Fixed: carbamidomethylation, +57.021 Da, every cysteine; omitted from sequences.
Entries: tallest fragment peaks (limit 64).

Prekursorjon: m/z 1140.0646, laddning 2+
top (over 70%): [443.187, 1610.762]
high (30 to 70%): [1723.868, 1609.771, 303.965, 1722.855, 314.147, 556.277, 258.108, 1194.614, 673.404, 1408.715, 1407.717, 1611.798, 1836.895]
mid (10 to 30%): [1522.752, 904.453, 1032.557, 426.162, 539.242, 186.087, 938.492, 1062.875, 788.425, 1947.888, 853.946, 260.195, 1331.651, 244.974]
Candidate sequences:
1) NAQEILSDNVYKDDLNWLK via the M+1 peak: tentative
2) NAQEILSDN(+0.98)VYKDDLNWLK: speculative
Either deamidation, or the instrument picked a heavier isotope.
Assignments, assuming the first: y2 +LK (260.195), y5 +LNW (673.404), y6 +D (788.425), y9 +YKD (1194.614), y11 +NV (1407.717), y12 +D (1522.752), y13 +S (1609.771), y14 +L (1722.855), b2 +NA (186.087), b3 +Q (314.147), b4 +E (443.187), b5 +I (556.277), b4-NH3 (426.162), b5-NH3 (539.242), int(QE) (258.108), y11 isotope (1408.715), y13 isotope (1610.762), y14 isotope (1723.868)

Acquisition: Sample organism: Mus musculus. The digest was prepared with trypsin. Data were collected with HCD fragmentation on Q Exactive HF.